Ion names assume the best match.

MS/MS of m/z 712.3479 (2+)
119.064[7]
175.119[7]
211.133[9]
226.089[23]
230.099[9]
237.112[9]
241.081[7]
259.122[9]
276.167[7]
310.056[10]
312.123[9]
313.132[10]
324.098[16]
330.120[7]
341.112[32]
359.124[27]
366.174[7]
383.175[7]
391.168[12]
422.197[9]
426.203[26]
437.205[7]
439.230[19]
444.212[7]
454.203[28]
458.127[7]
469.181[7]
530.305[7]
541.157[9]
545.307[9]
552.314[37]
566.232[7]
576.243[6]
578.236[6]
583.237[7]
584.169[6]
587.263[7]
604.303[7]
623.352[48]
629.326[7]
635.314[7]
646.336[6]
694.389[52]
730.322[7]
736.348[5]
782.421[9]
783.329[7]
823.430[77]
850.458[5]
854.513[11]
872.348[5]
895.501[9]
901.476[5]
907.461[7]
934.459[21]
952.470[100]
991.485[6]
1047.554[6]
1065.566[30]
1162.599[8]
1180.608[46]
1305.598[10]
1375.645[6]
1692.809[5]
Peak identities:
ion	m/z
y1	175.119
y2	276.167
b3-H2O	341.112
y3	439.230
y4	552.314
b5-H2O	583.237
y5	623.352
y6	694.389
y7	823.430
y8-H2O	934.459
y8	952.470
y9-H2O	1047.554
y9	1065.566
Call: ENDLEEAALYTR
How sure: very strong, 99%
Formula: C60H94N16O24; Share of listed intensity explained: 47%; Measured neutral mass: 1422.681 Da; Residues whose order the peaks leave open: E1-D3

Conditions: The sample was prepared from Arabidopsis thaliana. Enzymatic digestion was performed using trypsin. Source instrument: TripleTOF 5600.